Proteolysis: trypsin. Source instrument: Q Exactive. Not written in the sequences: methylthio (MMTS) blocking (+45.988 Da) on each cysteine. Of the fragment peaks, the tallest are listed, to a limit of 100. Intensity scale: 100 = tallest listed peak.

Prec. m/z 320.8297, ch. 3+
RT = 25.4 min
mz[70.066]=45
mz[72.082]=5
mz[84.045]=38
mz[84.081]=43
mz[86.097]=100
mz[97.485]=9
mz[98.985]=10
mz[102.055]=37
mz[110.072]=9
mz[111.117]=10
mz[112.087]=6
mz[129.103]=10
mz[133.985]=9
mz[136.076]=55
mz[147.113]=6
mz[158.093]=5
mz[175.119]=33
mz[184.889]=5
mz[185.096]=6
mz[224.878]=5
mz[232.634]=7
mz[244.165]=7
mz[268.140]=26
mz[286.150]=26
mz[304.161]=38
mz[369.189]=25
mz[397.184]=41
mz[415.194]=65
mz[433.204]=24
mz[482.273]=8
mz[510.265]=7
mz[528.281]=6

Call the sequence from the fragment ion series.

Precursor neutral mass is 959.467 Da (m/z 320.8297, charge state 3+).

y series, read from the C-terminus, beginning at water plus a proton (19.018):
y1 175.119: +156.101 = R
y2 304.161: +129.042 = E
y3 433.204: +129.043 = E
Beyond the last y ion, up to the whole peptide (MH+): 527.27 = a stretch of undetermined residues

b-ion series, N-terminus onward, starting at 1.007 (a proton):
b2 286.150: +285.143 = a gap, perhaps E + R, or V + W
b3 415.194: +129.044 = E
b4 528.281: +113.087 = L/I
How far from the last b ion to MH+ minus water? 414.18 = a stretch of undetermined residues

So far the sequence reads [285.143]ELEER, with masses in place of the unread parts. Each L may be isoleucine.

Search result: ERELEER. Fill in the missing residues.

ER weighs 285.144, for the gap of 285.143.
The peptide's calculated mass is 959.467 Da.

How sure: confident
Fragment annotation: y1 at 175.119, y2 at 304.161, y3 at 433.204, b2 at 286.150, b3 at 415.194, b4 at 528.281, y1-NH3 at 158.093, b2-H2O at 268.140, b3-H2O at 397.184, b4-H2O at 510.265, a1 at 102.055, Imm-E-H2O at 84.045, Imm-L/I at 86.097, Imm-R-NH3 at 112.087